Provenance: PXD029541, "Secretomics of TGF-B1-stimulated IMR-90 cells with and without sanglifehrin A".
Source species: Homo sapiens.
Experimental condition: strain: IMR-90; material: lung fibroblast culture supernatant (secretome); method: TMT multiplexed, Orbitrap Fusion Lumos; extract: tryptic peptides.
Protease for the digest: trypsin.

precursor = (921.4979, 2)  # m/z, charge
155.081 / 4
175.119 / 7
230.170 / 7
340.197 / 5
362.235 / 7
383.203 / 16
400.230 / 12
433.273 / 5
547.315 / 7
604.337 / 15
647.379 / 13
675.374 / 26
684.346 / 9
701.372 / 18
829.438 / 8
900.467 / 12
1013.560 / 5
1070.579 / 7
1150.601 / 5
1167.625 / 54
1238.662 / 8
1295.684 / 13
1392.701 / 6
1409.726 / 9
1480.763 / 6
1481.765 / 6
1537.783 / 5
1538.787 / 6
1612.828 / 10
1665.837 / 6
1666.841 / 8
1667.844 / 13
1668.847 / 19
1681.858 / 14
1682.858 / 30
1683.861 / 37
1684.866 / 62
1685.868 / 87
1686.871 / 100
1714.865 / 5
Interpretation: [TMTpro]-GANGAPGIAGAPGFPGAR [almost certain]
Formula: C75[13C]7H129N23[15N]2O23 | Precursor error: -3.1 ppm | Intensity explained: 34% | Cleavages seen: 10 of 17 | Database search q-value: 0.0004 | Source protein: Collagen alpha-1(I) chain (COL1A1, P02452) | Location: 398-415 | Neutral mass: 1840.981 Da
Explained peaks:
155.081 / 4 = ?
175.119 / 7 = y(1)
230.170 / 7 = ?
340.197 / 5 = ?
362.235 / 7 = b(1)
383.203 / 16 = y(4)-17
400.230 / 12 = y(4)
433.273 / 5 = b(2)
547.315 / 7 = b(3)
604.337 / 15 = b(4)
647.379 / 13 = a(5)
675.374 / 26 = b(5)
684.346 / 9 = y(7)-17
701.372 / 18 = y(7)
829.438 / 8 = ?
900.467 / 12 = y(10)
1013.560 / 5 = b(9)
1070.579 / 7 = ?
1150.601 / 5 = y(13)-17
1167.625 / 54 = y(13)
1238.662 / 8 = ?
1295.684 / 13 = ?
1392.701 / 6 = y(16)-17
1409.726 / 9 = y(16)
1480.763 / 6 = y(17)
1481.765 / 6 = y(17) iso1
1537.783 / 5 = ?
1538.787 / 6 = ?
1612.828 / 10 = ?
1665.837 / 6 = ?
1666.841 / 8 = ?
1667.844 / 13 = ?
1668.847 / 19 = ?
1681.858 / 14 = ?
1682.858 / 30 = ?
1683.861 / 37 = ?
1684.866 / 62 = ?
1685.868 / 87 = ?
1686.871 / 100 = ?
1714.865 / 5 = ?